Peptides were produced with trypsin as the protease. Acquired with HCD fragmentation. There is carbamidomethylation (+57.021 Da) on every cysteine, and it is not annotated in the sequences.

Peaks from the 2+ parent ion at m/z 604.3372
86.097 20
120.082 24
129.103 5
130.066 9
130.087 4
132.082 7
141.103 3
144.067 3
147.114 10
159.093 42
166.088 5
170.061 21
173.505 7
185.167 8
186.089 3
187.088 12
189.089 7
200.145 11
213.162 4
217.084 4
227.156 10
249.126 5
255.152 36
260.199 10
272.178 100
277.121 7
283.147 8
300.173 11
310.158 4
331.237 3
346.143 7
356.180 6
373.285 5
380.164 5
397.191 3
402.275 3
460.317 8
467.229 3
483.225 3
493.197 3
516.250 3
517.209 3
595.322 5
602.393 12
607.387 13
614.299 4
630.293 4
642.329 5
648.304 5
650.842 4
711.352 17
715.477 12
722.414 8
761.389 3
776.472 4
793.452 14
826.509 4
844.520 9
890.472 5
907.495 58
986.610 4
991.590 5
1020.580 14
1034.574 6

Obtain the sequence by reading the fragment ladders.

Precursor m/z 604.3372 at 2+ works out to 1206.660 Da neutral mass.

For the y series, read from the C-terminus and start from water plus a proton (19.018):
y1 147.114: +128.096 = K
y2 260.199: +113.085 = L/I
y3 331.237: +71.038 = A
y4 402.275: +71.038 = A
y6 602.393: +200.118 = a gap that could be L/I + S, or T + V
y7 715.477: +113.084 = L/I
y8 844.520: +129.043 = E
y9 991.590: +147.070 = F
Final y -> MH+: 216.08 = a gap that could be D + T, or E + S

The b series is read from the N-terminus and starts from a proton (1.007):
b2 217.084: +216.077 = a gap that could be D + T, or E + S
b4 493.197: +276.113 = a gap that could be E + F

That gives [216.077]FEL[200.118]AALK; these steps do not settle the rest. Read L as L or I.

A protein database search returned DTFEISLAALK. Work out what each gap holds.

216.077 = DT (calculated 216.075)
200.118 = SL (calculated 200.116)
Calculated mass 1206.650 Da; observed 1206.660 Da.

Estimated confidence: secure, 99%
Fragment annotation: 147.114 [y(1)+], 260.199 [y(2)+], 331.237 [y(3)+], 402.275 [y(4)+], 602.393 [y(6)+], 715.477 [y(7)+], 844.520 [y(8)+], 991.590 [y(9)+], 217.084 [b(2)+], 493.197 [b(4)+], 129.103 [y(1)-H2O+], 130.087 [y(1)-NH3+], 826.509 [y(8)-H2O+], 346.143 [b(3)-H2O+], 189.089 [a(2)+], 86.097 [L/I immonium], 120.082 [F immonium]
Another precursor seems to contribute: WINADFSLLK (2+), giving 300.173 [b(2)+], 373.285 [y(3)+], 460.317 [y(4)+], 607.387 [y(5)+], 722.414 [y(6)+], 793.452 [y(7)+], 907.495 [y(8)+], 1020.580 [y(9)+]